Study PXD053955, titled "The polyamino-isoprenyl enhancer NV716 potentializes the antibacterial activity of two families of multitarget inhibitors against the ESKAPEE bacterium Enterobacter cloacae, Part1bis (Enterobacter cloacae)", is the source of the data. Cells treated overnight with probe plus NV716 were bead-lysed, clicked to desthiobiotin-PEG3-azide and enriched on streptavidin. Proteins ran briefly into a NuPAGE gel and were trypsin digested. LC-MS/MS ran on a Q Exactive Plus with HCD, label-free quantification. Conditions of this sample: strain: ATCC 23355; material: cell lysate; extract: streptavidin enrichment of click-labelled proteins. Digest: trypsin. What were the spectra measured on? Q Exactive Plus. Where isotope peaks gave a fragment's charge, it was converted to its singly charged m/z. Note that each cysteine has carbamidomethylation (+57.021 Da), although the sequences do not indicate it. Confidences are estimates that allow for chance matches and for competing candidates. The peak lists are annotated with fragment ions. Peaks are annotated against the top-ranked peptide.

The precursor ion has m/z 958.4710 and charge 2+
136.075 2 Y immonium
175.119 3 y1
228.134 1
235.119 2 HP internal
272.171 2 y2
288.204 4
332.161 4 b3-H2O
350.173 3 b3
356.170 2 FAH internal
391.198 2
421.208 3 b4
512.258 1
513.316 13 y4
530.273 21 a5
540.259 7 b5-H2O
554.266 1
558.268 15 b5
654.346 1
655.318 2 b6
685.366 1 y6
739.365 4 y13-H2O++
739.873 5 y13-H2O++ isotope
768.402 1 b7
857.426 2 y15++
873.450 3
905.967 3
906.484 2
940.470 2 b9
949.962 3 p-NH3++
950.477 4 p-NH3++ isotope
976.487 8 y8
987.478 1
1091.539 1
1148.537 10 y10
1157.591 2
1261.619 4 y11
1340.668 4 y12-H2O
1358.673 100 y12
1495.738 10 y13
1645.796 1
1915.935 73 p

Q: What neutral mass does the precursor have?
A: Taking the proton mass 1.00728 off the m/z and then multiplying by 2 gives 1914.927 Da.

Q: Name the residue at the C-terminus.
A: R, arginine.

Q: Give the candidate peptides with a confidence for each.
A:
  TTFAHPLGDQYGDQLPR	0.99

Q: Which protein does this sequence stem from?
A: Inorganic triphosphatase (HWQ14_08525, A0A7H8UCU7), residues 355 to 371; number of other genes with the same peptide: 3.

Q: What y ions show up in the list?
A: y1, y2, y4, y6, y8, y10, y11, y12, y13 and y15.